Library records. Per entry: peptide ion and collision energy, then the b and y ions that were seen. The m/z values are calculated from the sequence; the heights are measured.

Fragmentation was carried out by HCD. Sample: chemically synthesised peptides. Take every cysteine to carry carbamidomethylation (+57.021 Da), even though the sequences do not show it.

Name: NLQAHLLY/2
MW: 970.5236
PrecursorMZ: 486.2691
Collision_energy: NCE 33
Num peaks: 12
182.081 100 y1
228.134 13 b2
282.648 5 b5++
295.165 11 y2
356.193 8 b3
427.230 4 b4
545.308 21 y4
564.289 20 b5
616.345 13 y5
677.373 32 b6
744.404 11 y6
790.457 11 b7

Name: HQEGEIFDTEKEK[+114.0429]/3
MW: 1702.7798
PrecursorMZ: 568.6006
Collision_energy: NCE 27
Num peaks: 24
261.156 7 y1
266.125 9 b2
291.119 3 b5++
347.661 2 b6++
374.695 6 y5++
390.198 3 y2
395.167 3 b3
421.196 2 b7++
432.209 4 y6++
452.189 4 b4
505.743 8 y7++
518.293 14 y3
529.233 3 b9++
562.285 1 y8++
581.231 72 b5
647.336 16 y4
694.315 100 b6
722.323 6 b12++
748.384 28 y5
841.384 10 b7
863.411 39 y6
956.411 10 b8
1010.479 13 y7
1186.501 2 b10

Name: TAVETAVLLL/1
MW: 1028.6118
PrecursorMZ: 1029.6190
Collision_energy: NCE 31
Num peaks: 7
173.092 15 b2
272.160 30 b3
401.203 48 b4
502.251 20 b5
573.288 100 b6
672.356 72 b7
785.440 32 b8

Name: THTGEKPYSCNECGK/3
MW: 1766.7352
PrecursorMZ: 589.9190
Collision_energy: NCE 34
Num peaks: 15
147.113 35 y1
204.134 20 y2
239.114 100 b2
340.162 10 b3
364.165 24 y3
526.226 10 b5
557.718 14 y9++
607.250 10 y5
621.766 9 y10++
714.798 16 y12++
765.322 34 y13++
767.281 11 y6
854.313 33 y7
1017.376 11 y8
1114.429 62 y9

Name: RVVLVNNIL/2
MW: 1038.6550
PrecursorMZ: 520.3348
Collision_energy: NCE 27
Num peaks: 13
132.102 5 y1
245.186 7 y2
256.177 2 b2
284.202 4 b5++
341.224 4 b6++
355.245 5 b3
398.245 25 b7++
454.787 7 b8++
468.329 16 b4
567.398 26 b5
681.441 27 b6
795.484 100 b7
908.568 6 b8

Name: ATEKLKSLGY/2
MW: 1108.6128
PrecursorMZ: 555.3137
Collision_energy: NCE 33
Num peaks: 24
173.092 47 b2
182.081 71 y1
239.103 100 y2
284.160 3 y5++
302.135 6 b3
352.187 10 y3
379.724 4 b7++
404.750 20 y7++
430.230 13 b4
436.266 7 b8++
439.219 11 y4
464.777 13 b9++
469.271 22 y8++
519.795 66 y9++
543.314 39 b5
567.314 61 y5
671.409 12 b6
680.398 81 y6
758.441 15 b7
808.493 76 y7
871.525 20 b8
928.546 15 b9
937.535 56 y8
1038.583 7 y9

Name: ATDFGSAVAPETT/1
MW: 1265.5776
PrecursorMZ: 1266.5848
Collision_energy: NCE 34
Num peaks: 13
120.066 6 y1
173.092 11 b2
221.113 20 y2
288.119 35 b3
350.156 4 y3
435.187 11 b4
447.209 100 y4
492.209 20 b5
518.246 43 y5
579.241 27 b6
650.278 42 b7
749.346 13 b8
820.384 3 b9

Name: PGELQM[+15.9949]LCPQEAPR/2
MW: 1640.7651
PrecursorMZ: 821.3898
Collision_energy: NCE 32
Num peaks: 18
155.081 22 b2
175.119 26 y1
272.172 30 y2
284.124 83 b3
343.209 30 y3
397.208 39 b4
472.251 9 y4
525.267 26 b5
672.302 9 b6
697.363 100 y6
785.386 17 b7
857.393 87 y7
945.417 9 b8
970.477 52 y8
1117.513 35 y9
1245.571 26 y10
1358.656 9 y11
1544.720 4 y13